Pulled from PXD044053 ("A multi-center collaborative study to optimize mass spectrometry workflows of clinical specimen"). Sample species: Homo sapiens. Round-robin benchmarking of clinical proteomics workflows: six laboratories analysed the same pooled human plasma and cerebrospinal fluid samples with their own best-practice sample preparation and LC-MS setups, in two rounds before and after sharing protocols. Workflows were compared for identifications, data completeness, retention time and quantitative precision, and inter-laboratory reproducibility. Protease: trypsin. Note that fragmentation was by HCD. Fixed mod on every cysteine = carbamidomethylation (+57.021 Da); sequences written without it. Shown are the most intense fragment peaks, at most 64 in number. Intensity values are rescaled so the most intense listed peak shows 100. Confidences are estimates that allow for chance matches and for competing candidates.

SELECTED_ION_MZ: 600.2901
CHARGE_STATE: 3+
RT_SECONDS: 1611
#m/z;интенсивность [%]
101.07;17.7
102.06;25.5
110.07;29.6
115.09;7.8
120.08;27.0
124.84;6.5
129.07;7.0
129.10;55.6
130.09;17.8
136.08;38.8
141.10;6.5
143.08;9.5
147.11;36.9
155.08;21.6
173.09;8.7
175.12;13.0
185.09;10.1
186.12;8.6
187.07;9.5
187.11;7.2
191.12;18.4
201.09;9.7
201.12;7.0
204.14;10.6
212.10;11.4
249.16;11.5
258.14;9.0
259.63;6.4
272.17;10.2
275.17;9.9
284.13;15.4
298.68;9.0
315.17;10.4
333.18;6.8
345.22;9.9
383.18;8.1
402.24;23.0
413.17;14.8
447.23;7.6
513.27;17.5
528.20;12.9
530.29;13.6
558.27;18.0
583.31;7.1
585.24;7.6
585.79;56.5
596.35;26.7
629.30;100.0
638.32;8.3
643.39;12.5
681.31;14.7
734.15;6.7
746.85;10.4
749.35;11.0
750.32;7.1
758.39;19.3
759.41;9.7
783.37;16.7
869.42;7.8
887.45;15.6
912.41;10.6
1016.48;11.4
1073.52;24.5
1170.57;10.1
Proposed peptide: SRGEAGAPGEEDIQGPTK
ID confidence: very high, 99%
Mods: none; Chemical formula: C73H119N23O30; Calculated mass: 1797.8493 Da; Mass error: -0.5 ppm; Explained intensity: 61%; Cleavages seen: 11 of 17; From protein: Secretogranin-1 (CHGB, P05060); Location: 100-117; Protein's organism: Homo sapiens; Residues whose order the peaks leave open: S1-G6, P16-T17
Marked peaks: 147.11 is y1; 345.22 is y3; 402.24 is y4; 530.29 is y5; 643.39 is y6; 758.39 is y7; 887.45 is y8; 1016.48 is y9; 1073.52 is y10; 1170.57 is y11; 585.79 is y11(2+); 558.27 is b6; 629.30 is b7; 783.37 is b9; 912.41 is b10; 129.10 is y1-18; 130.09 is y1-17; 513.27 is y5-17; 869.42 is y8-18; 413.17 is b4-17; 383.18 is b9-18(2+); 129.07 is int. AG; 155.08 is int. PG; 173.09 is int. EA-28; 187.07 is int. GE; 201.09 is int. EA; 284.13 is int. PGE; 528.20 is int. PGEED; 101.07 is imm(Q); 102.06 is imm(E)